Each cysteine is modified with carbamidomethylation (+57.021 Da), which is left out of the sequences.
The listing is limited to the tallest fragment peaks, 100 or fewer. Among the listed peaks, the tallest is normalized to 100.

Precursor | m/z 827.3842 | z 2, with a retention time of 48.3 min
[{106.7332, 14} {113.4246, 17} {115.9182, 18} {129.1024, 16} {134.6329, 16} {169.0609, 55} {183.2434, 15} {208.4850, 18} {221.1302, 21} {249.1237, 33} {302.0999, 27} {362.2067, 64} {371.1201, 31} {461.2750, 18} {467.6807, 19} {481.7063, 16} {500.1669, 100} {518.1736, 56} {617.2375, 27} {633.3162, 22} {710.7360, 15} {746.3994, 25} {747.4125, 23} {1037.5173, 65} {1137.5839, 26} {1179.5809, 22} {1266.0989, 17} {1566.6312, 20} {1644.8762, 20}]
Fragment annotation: 129.10: y1-H2O | 169.06: b2-H2O | 302.10: b3 | 362.21: y3 | 371.12: b4-H2O | 461.28: y4 | 500.17: b5-H2O | 518.17: b5 | 617.24: b6 | 633.32: y6 | 746.40: y7 | 1037.52: y9
Plausible peptides: {"[Acetyl]-SGDSEVYQLGDVSQK": 0.90}
Mods: acetylation on the N-terminus | Precursor error: +0.5 ppm | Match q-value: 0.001 | Protein: Single-stranded DNA-binding protein, mitochondrial (SSBP1, Q04837) | Organism: Homo sapiens | Residues the ladder does not order: S1-D3, S4-E5, Y7-Q8, G10-D11, S13-K15

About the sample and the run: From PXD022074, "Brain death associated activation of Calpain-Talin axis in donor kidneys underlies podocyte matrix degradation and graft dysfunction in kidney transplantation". Organism: Homo sapiens. Conditions of this sample: run type: fraction series; material: kidney cortex biopsy, pooled; fraction: gel slice 22. Enzyme used for proteolysis: trypsin. Instrument used: Q Exactive HF.